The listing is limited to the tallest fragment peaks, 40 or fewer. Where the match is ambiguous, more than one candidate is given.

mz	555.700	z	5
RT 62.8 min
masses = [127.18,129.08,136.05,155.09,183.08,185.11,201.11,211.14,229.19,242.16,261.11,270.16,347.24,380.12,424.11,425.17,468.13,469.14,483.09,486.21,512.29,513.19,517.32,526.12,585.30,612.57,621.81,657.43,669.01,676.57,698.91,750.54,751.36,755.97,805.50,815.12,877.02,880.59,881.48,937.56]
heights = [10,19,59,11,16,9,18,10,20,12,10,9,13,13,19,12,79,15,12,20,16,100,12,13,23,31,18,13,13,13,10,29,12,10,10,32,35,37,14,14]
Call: KQQTVYGPLMEYIADNRIHAVSIK
How sure: 99%
Alternative assignments: nothing close
Theoretical neutral mass: 2773.4585 Da; Intensity explained: 58%; Cleavages seen: 12 of 23; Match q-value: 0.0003; Precursor neutral mass: 2773.464 Da; Residues whose order the peaks leave open: K1-T4, P8-L9, A14-H19, A20-V21, S22-I23
Marked peaks:
468.13,b4-H2O
136.05,Y immonium
880.59,y15(2+)
877.02,b23(3+)
815.12,y14(2+)
612.57,y11(2+)
750.54,y13(2+)
585.30,b5
229.19,a2
486.21,b4
129.08,y1-H2O or b2(2+)
469.14,b4-H2O M+1
676.57,y18(3+)
657.43,y17(3+)
669.01,y12(2+)
347.24,y3
517.32,y5
242.16,y2-H2O
805.50,b7

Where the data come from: Protein cleavage by trypsin. Instrument: Orbitrap Fusion (fragmentation by HCD). Fragments were measured at unit resolution, so match them within 0.5 m/z.